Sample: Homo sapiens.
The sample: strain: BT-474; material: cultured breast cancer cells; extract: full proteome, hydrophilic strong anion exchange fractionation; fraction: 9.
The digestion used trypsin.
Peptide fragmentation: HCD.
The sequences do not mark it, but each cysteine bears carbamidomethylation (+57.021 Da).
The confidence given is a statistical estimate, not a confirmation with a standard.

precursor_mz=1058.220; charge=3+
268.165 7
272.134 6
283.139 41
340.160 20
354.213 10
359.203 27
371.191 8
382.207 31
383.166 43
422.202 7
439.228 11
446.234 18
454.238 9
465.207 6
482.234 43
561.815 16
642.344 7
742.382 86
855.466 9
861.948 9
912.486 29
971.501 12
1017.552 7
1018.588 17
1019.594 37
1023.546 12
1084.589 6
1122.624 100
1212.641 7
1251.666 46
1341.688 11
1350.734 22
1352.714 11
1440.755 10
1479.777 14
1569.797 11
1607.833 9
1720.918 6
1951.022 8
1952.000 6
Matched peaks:
359.20: y3
446.23: y4
742.38: y7
855.47: y8
912.49: y9
1122.62: y11
561.82: y11^2
1251.67: y12
1350.73: y13
1479.78: y14
1607.83: y15
1720.92: y16
383.17: b4
482.23: b5
465.21: b5-NH3
454.24: a5
268.17: PLG internal
283.14: PGQ internal
371.19: ELQ internal
382.21: PGQV internal
Call: (carb)-GPGQVPTATSALSLELQEVEPLGLPQASPSR, probable
PTMs: carbamylation on the N-terminus; Cleavages seen: 13 of 30; From protein: Enhancer of mRNA-decapping protein 4 (EDC4, Q6P2E9)